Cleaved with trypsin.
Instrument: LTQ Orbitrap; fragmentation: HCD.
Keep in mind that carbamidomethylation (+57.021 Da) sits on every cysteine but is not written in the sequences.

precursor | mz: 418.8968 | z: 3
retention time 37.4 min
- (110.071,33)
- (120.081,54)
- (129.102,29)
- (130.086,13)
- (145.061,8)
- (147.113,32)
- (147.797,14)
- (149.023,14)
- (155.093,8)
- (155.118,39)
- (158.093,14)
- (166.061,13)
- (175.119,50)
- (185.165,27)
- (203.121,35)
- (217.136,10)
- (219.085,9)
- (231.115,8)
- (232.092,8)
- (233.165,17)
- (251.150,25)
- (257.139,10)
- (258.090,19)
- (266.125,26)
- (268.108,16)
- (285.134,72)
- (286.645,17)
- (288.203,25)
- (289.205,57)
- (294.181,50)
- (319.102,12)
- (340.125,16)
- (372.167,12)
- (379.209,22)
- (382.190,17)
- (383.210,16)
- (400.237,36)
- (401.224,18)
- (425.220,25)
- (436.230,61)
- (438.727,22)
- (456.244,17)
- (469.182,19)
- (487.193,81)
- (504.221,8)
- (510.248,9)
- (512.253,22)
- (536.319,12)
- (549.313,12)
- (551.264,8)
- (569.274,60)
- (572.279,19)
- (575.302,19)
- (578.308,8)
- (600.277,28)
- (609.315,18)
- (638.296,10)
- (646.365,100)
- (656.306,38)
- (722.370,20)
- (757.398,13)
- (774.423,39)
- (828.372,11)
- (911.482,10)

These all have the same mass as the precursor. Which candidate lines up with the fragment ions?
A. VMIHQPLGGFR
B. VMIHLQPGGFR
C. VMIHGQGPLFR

VMIHQPLGGFR, candidate A.

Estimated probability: 0.99
Assignments: imm H at 110.071, imm F at 120.081, y1-NH3 at 158.093, y1 at 175.119, a2 at 203.121, b2 at 231.115, y3 at 379.209, internal MIH at 382.190, b7-H2O^2 at 401.224, y4 at 436.230, y8^2 at 456.244, internal MIHQ at 510.248, y5 at 549.313, y10^2 at 578.308, b5 at 609.315, y6 at 646.365, y7-NH3 at 757.398, y7 at 774.423, y8 at 911.482